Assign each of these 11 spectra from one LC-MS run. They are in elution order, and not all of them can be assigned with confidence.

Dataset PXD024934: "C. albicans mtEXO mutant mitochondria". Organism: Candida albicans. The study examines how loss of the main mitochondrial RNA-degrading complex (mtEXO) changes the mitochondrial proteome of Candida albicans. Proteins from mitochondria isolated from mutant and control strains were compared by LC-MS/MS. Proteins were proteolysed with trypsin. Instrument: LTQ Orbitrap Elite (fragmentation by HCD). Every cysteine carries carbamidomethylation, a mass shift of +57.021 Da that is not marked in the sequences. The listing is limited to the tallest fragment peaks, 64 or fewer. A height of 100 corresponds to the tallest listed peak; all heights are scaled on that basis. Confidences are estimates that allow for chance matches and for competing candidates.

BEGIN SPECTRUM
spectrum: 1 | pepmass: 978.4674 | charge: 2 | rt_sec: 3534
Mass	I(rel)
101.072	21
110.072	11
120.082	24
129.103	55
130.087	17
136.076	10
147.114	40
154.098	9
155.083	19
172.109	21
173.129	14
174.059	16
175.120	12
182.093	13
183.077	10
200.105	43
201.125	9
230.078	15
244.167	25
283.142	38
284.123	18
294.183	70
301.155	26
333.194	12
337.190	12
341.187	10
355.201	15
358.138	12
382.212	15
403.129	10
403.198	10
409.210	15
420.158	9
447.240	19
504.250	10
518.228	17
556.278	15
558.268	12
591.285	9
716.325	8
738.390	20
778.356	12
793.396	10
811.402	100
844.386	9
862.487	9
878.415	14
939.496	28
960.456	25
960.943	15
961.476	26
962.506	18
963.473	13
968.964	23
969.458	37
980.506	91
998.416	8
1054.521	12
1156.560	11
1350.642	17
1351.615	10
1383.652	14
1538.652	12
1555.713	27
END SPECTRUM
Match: QATVGDNNTDKPGTFDFK selected as M+1
Conf.: secure
Annotation: 147.114: y1 +K, 294.183: y2 +F, 409.210: y3 +D, 556.278: y4 +F, 811.402: y7 +PGT, 939.496: y8 +K, 1054.521: y9 +D, 1383.652: y12 +NNT, 1555.713: y14 +GD, 778.356: y14++, 878.415: y16++ +TV, 200.105: b2 +QA, 301.155: b3 +T, 129.103: y1-H2O, 130.087: y1-NH3, 793.396: y7-H2O, 182.093: b2-H2O, 183.077: b2-NH3, 283.142: b3-H2O, 284.123: b3-NH3, 382.212: b4-H2O, 998.416: b10-H2O, 101.072: a1, 172.109: a2, 968.964: parent-H2O++, 969.458: parent-NH3++, 155.083: PG internal, 173.129: TV-CO internal, 201.125: TV internal, 230.078: DN internal, 403.198: PGTF internal, 518.228: PGTFD internal, 120.082: imm. F

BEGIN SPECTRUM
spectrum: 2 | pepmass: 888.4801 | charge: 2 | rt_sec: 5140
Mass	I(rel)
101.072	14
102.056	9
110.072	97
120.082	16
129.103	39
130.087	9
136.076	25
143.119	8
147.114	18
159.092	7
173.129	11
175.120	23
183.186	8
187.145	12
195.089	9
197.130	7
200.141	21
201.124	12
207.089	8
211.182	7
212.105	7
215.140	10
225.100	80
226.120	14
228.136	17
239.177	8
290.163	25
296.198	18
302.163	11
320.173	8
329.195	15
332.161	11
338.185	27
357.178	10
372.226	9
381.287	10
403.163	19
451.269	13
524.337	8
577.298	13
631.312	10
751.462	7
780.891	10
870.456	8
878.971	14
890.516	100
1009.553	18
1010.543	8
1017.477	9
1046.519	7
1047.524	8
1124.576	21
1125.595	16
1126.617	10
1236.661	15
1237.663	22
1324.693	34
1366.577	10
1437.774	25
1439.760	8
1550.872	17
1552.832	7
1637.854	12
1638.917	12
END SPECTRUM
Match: HSILSLDEENIHVIR selected as M+1
Conf.: secure
Annotation: 175.120: y1 +R, 524.337: y4 +HVI, 751.462: y6 +NI, 1009.553: y8 +EE, 1124.576: y9 +D, 1237.663: y10 +L, 1324.693: y11 +S, 1437.774: y12 +L, 1550.872: y13 +I, 225.100: b2 +HS, 338.185: b3 +I, 451.269: b4 +L, 207.089: b2-H2O, 320.173: b3-H2O, 878.971: parent-H2O++, 357.178: ENI internal, 102.056: imm. E, 110.072: imm. H

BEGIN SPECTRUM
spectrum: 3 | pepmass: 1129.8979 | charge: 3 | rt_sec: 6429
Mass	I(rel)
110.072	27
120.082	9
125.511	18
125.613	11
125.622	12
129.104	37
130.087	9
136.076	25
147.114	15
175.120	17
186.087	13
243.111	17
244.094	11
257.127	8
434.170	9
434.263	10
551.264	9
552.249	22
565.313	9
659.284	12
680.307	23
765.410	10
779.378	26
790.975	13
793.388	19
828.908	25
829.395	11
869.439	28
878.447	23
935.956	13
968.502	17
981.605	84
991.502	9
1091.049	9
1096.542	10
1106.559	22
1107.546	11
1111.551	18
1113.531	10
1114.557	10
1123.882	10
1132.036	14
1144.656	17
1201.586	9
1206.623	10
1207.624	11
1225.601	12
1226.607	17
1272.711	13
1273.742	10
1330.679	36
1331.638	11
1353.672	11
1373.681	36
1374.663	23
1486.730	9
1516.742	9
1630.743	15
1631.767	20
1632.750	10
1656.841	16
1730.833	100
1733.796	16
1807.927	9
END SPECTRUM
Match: VDEAHQVVLDVHDQAVN[Deamidated]YQEQVGSQYSSIK selected as M+1
Conf.: probable
Annotation: 147.114: y1 +K, 434.263: y4 +SSI, 869.439: y8, 968.502: y9 +V, 1225.601: y11 +EQ, 1353.672: y12 +Q, 1516.742: y13 +Y, 1631.767: y14 +N[Deamidated], 1730.833: y15 +V, 1486.730: y26++, 552.249: b5, 680.307: b6 +Q, 779.378: b7 +V, 878.447: b8 +V, 1106.559: b10 +LD, 793.388: b14++, 828.908: b15++ +A, 935.956: b17++ +VN[Deamidated], 1331.638: b24++, 129.104: y1-H2O, 130.087: y1-NH3, 1207.624: y11-H2O, 1132.036: y20-H2O++, 1123.882: parent-NH3+++, 244.094: DQ internal, 110.072: imm. H, 136.076: imm. Y, 1226.607: y11 M+1

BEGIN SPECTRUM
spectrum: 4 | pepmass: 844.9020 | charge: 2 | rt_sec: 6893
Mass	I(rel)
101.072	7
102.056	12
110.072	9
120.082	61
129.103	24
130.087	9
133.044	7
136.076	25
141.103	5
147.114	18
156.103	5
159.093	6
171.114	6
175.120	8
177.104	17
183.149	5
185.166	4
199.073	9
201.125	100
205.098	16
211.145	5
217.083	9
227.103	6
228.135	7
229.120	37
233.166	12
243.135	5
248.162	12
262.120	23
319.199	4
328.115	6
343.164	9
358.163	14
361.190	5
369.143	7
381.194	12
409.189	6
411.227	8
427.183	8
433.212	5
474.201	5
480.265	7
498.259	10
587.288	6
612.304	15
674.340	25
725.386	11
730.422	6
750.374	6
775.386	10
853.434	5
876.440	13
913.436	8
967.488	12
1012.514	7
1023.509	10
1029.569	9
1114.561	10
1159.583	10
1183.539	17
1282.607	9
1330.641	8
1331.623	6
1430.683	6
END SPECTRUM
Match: DIESEFNQLNSYTK selected as M+1
Conf.: secure
Annotation: 147.114: y1 +K, 248.162: y2 +T, 411.227: y3 +Y, 498.259: y4 +S, 612.304: y5 +N, 725.386: y6 +L, 967.488: y8 +NQ, 1114.561: y9 +F, 1330.641: y11 +SE, 229.120: b2 +DI, 358.163: b3 +E, 129.103: y1-H2O, 130.087: y1-NH3, 427.183: b4-H2O, 201.125: a2, 199.073: ES-H2O internal, 217.083: ES internal, 228.135: LN internal, 243.135: IE internal, 262.120: FN internal, 101.072: imm. Q, 102.056: imm. E, 120.082: imm. F, 136.076: imm. Y

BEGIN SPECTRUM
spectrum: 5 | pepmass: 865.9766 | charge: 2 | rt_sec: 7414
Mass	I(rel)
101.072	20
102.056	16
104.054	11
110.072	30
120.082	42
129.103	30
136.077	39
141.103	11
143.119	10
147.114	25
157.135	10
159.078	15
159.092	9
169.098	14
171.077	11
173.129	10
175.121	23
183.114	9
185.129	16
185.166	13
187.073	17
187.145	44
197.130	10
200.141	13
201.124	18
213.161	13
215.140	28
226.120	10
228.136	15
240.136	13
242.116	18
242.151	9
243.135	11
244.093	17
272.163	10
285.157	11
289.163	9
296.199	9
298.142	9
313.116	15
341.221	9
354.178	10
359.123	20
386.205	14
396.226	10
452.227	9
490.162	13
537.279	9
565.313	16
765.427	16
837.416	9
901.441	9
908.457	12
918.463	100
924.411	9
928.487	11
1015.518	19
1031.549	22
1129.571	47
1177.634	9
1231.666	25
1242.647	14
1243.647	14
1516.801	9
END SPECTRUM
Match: TIGNLSLLPFHTNFR selected as M+1
Conf.: secure
Annotation: 175.121: y1 +R, 537.279: y4 +TNF, 918.463: y7 +PFH, 1031.549: y8 +L, 1231.666: y10 +SL, 215.140: b2 +TI, 272.163: b3 +G, 386.205: b4 +N, 901.441: y7-NH3, 197.130: b2-H2O, 187.145: a2, 285.157: IGN internal, 110.072: imm. H, 120.082: imm. F

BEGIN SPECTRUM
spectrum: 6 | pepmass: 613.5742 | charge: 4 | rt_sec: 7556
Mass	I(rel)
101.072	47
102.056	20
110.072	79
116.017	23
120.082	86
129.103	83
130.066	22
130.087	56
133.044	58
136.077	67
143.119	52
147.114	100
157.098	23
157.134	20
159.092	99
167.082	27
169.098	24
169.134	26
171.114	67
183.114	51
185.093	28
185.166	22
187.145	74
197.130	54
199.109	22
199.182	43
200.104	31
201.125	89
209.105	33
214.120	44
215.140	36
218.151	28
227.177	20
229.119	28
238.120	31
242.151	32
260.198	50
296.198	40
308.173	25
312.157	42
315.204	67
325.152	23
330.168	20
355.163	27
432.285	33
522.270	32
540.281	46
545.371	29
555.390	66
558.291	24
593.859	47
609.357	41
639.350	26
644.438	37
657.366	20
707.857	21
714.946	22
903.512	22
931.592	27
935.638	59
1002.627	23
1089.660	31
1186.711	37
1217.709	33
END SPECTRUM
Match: EVTLGCDSCWVAHPALVPVVLK selected as M+1
Conf.: probable
Annotation: 147.114: y1 +K, 260.198: y2 +L, 555.390: y5 +PVV, 935.638: y9, 714.946: y13++, 229.119: b2 +EV, 330.168: b3 +T, 129.103: y1-H2O, 130.087: y1-NH3, 312.157: b3-H2O, 102.056: a1, 201.125: a2, 296.198: VPV internal, 308.173: VAH internal, 110.072: imm. H, 133.044: imm. C(cam), 159.092: imm. W

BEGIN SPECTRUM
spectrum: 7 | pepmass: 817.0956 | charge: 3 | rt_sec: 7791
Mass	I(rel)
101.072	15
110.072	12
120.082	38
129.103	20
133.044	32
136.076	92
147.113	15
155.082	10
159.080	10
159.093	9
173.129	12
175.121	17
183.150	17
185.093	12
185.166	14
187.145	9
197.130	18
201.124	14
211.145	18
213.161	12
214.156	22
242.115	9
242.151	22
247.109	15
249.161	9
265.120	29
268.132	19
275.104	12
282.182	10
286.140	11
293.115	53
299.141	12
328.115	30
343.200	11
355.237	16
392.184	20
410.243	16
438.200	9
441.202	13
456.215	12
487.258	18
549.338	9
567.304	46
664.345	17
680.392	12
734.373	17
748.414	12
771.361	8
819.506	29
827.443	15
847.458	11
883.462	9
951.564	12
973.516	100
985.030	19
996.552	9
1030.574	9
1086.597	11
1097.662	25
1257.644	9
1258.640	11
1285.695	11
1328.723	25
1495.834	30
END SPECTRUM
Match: QLLYTTDPTSPGSIFFLPHGTR selected as M+1
Conf.: favoured
Annotation: 175.121: y1 +R, 567.304: y5, 680.392: y6 +L, 1328.723: y12, 242.151: b2 +QL, 355.237: b3 +L, 101.072: a1, 214.156: a2, 242.115: SPG internal, 268.132: PTS-H2O internal, 286.140: PTS internal, 110.072: imm. H, 120.082: imm. F, 136.076: imm. Y

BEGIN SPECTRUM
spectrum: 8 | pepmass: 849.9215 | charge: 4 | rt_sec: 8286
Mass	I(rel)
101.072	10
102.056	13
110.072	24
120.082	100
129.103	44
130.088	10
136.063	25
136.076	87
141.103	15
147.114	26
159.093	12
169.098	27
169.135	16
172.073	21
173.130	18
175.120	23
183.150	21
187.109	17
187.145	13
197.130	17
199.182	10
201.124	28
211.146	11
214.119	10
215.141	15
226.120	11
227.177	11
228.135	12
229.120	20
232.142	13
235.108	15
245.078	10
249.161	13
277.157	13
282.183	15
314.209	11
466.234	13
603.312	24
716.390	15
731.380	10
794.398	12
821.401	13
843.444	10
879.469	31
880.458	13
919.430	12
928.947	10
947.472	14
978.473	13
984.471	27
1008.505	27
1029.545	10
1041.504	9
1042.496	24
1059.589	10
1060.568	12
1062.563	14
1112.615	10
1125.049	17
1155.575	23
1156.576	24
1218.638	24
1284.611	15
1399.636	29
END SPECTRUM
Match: GNVTYTLSFYPALPVMSLQDYKDEEEEKK selected as M+2
Conf.: uncertain
Annotation: 147.114: y1 +K, 984.471: y16++, 1125.049: y19++ +PAL, 1008.505: y25+++, 172.073: b2 +GN, 129.103: y1-H2O, 130.088: y1-NH3, 731.380: b7-H2O, 282.183: PAL internal, 101.072: imm. Q, 102.056: imm. E, 120.082: imm. F, 136.076: imm. Y

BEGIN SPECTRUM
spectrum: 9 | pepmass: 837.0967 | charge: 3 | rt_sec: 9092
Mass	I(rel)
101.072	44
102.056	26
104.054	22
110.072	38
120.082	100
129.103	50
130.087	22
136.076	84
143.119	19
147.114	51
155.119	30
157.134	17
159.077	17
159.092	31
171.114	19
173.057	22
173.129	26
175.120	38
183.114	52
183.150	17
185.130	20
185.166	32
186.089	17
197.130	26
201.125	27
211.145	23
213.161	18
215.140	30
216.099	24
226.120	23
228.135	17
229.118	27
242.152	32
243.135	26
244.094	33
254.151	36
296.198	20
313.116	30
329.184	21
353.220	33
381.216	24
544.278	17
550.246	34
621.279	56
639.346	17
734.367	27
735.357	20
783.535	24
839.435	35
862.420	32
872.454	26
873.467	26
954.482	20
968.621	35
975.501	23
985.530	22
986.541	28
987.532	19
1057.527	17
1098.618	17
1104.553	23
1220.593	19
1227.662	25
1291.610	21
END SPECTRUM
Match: VIDYEGVDSLSILELQLACSQR selected as M+1
Conf.: probable
Annotation: 175.120: y1 +R, 550.246: y4 +CSQ, 621.279: y5 +A, 734.367: y6 +L, 862.420: y7 +Q, 975.501: y8 +L, 1104.553: y9 +E, 213.161: b2 +VI, 185.166: a2, 101.072: imm. Q, 102.056: imm. E, 136.076: imm. Y

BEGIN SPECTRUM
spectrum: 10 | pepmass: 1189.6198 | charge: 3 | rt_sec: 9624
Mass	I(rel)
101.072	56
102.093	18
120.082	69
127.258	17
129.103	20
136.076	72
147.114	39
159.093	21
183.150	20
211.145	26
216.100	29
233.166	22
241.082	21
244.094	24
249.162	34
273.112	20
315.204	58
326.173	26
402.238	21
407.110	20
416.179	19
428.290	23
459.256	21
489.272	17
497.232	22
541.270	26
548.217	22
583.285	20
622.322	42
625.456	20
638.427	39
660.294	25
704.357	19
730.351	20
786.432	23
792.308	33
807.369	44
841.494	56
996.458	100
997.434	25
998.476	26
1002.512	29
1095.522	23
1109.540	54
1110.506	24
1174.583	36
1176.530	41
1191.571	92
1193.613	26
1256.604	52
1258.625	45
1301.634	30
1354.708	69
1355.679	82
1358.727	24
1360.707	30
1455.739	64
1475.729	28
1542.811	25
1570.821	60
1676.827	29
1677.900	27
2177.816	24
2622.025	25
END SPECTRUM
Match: YLTRPPLPIDQEFPIDSQVVFLGDMAYGSPAK selected as M+2
Conf.: probable
Annotation: 147.114: y1 +K, 315.204: y3 +PA, 402.238: y4 +S, 459.256: y5 +G, 622.322: y6 +Y, 996.458: y10, 1109.540: y11 +L, 1256.604: y12 +F, 1355.679: y13 +V, 841.494: b7, 1570.821: b13, 129.103: y1-H2O, 807.369: y8-NH3, 1191.571: y22-NH3++, 249.162: a2, 183.150: PL-CO internal, 211.145: PL internal, 216.100: SQ internal, 244.094: DQ internal, 326.173: PID internal, 101.072: imm. Q, 120.082: imm. F, 136.076: imm. Y

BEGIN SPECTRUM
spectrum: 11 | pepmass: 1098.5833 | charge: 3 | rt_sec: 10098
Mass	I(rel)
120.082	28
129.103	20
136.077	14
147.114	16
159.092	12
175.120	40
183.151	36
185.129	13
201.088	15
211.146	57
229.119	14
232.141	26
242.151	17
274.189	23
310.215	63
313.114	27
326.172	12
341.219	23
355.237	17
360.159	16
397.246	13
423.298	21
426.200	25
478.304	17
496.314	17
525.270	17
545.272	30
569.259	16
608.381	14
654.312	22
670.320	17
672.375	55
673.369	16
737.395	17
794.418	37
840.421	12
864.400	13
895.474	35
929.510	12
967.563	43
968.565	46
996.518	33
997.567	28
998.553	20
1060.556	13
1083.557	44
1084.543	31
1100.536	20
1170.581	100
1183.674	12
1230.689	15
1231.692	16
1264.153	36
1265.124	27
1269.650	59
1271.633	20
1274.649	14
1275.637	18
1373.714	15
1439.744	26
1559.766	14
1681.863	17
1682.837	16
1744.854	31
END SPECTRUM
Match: SVPLVIGQFLEPIDENTGIVSSTTGSNYVVR selected as M+2
Conf.: probable
Annotation: 175.120: y1 +R, 274.189: y2 +V, 737.395: y6, 794.418: y7 +G, 895.474: y8 +T, 996.518: y9 +T, 1083.557: y10 +S, 1170.581: y11 +S, 1269.650: y12 +V, 1439.744: y14 +GI, 397.246: b4, 496.314: b5 +V, 1183.674: b11, 478.304: b5-H2O, 310.215: VPL internal, 326.172: PID internal, 423.298: PLVI internal, 569.259: PIDEN internal, 608.381: PLVIGQ internal, 120.082: imm. F, 136.077: imm. Y